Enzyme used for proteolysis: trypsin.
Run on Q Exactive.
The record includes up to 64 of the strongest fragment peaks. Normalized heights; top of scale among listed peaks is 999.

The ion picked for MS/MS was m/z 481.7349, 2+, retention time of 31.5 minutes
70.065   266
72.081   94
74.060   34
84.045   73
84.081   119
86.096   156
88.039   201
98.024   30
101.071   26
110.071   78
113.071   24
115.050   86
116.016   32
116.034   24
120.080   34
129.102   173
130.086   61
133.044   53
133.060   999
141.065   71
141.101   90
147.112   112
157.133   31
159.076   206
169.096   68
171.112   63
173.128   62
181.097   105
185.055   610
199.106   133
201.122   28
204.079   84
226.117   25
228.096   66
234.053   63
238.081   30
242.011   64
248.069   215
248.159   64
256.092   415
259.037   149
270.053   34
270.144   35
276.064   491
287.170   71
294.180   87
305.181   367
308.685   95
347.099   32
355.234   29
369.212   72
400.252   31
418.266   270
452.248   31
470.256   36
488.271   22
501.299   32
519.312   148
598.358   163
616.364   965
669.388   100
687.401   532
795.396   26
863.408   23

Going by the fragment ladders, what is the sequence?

Given a precursor m/z of 481.7349 and a charge of 2+, the neutral mass equals 961.455 Da.

In the y series, reading runs from the C-terminus and begins at water plus a proton (19.018):
y1 147.112: +128.094 = K
y2 248.159: +101.047 = T
y3 305.181: +57.022 = G
y4 418.266: +113.085 = L/I
y5 519.312: +101.046 = T
y6 616.364: +97.052 = P
y7 687.401: +71.037 = A
Gap from the last y ion to MH+: 275.06 = maybe C(+57.02) + D; order not shown

b ions, from the N-terminus, starting at a proton (1.007):
b2 276.064: +275.057 = maybe C(+57.02) + D; order not shown
b3 347.099: +71.035 = A

These singly charged ions give only part of the sequence: (275.057 Da)APTLGTK. Leu and Ile weigh the same, so both are written L.

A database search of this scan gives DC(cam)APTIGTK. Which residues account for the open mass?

275.057: DC(cam), 275.058 by calculation
Total: 961.454 Da calculated, 961.455 Da from the precursor.

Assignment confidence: confident
Annotated peaks: 147.112 -> y1 | 248.159 -> y2 | 305.181 -> y3 | 418.266 -> y4 | 519.312 -> y5 | 616.364 -> y6 | 308.685 -> y6²⁺ | 687.401 -> y7 | 276.064 -> b2 | 347.099 -> b3 | 129.102 -> y1-H2O | 130.086 -> y1-NH3 | 287.170 -> y3-H2O | 400.252 -> y4-H2O | 201.122 -> y4-NH3²⁺ | 501.299 -> y5-H2O | 598.358 -> y6-H2O | 669.388 -> y7-H2O | 88.039 -> a1 | 248.069 -> a2 | 141.065 -> GT-H2O internal | 141.101 -> AP-CO internal | 159.076 -> GT internal | 169.096 -> AP internal | 171.112 -> IG internal | 181.097 -> PT-H2O internal | 199.106 -> PT internal | 270.144 -> APT internal | 369.212 -> PTIG internal | 470.256 -> PTIGT internal | 70.065 -> immonium P | 74.060 -> immonium T | 84.081 -> immonium K-NH3 | 86.096 -> immonium L/I | 133.044 -> immonium C(cam)